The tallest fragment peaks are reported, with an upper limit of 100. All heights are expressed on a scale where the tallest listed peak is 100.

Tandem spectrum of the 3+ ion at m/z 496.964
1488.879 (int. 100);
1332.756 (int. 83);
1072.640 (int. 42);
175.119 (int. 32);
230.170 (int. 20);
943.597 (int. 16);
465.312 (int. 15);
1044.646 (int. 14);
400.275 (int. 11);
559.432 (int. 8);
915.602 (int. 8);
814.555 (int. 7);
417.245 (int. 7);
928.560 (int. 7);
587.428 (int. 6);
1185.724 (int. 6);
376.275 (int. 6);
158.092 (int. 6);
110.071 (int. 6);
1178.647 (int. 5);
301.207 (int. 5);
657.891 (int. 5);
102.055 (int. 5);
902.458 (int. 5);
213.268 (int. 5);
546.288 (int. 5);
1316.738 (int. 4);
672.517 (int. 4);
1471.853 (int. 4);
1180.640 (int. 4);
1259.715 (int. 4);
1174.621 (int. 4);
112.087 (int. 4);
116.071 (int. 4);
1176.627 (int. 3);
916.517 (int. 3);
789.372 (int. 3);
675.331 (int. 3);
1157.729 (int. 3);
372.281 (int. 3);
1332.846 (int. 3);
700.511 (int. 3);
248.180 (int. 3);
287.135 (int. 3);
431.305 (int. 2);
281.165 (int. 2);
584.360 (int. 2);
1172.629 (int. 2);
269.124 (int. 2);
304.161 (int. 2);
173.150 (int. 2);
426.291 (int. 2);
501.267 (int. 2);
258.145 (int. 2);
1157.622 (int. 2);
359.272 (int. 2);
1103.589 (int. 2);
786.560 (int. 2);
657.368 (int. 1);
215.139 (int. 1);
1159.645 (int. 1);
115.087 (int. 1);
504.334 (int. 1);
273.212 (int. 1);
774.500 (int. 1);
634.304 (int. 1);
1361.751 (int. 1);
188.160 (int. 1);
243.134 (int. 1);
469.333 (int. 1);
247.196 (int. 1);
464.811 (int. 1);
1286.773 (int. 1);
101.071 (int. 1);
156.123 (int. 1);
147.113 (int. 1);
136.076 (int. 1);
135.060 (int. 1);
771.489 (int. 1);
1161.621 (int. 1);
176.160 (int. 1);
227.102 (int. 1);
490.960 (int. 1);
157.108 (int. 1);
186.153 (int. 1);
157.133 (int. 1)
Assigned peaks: 175.119 y1 +R, 304.161 y2 +E, 417.245 y3 +I, 546.288 y4 +E, 675.331 y5 +E, 789.372 y6 +N, 902.458 y7 +L, 587.428 b1 +(+229.16)-K(+229.16), 700.511 b2 +L, 814.555 b3 +N, 943.597 b4 +E, 1072.640 b5 +E, 1185.724 b6 +I, 657.891 b7²⁺ +E, 157.108 y1-H2O, 158.092 y1-NH3, 287.135 y2-NH3, 584.360 b6-H2O²⁺, 559.432 a1, 672.517 a2, 786.560 a3, 915.602 a4, 1044.646 a5, 1157.729 a6, 490.960 prec-H2O³⁺, 1488.879 prec, 102.055 imm(E), 112.087 imm(R-NH3), 230.170 intact tag
Suggested sequence: (+229.16)-K(+229.16)LNEEIER (99%)
Explained intensity: 58% | Backbone bonds with an ion: 7 of 7 | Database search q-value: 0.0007 | Taxon: Homo sapiens

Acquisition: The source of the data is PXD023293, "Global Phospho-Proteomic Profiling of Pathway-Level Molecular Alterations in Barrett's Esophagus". The specimen is from Homo sapiens. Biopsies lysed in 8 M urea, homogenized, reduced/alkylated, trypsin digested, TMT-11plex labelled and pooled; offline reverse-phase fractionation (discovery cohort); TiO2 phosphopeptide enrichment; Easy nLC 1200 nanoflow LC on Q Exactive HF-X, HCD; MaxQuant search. Experimental condition: material: esophageal biopsy; multiplexed: Barrett's esophagus, paired adjacent normal and non-Barrett's control biopsies. The proteins had been digested by trypsin. The measurements were made on Q Exactive HF-X. Processing: isotope clusters collapsed and converted to charge 1; other peaks left as measured.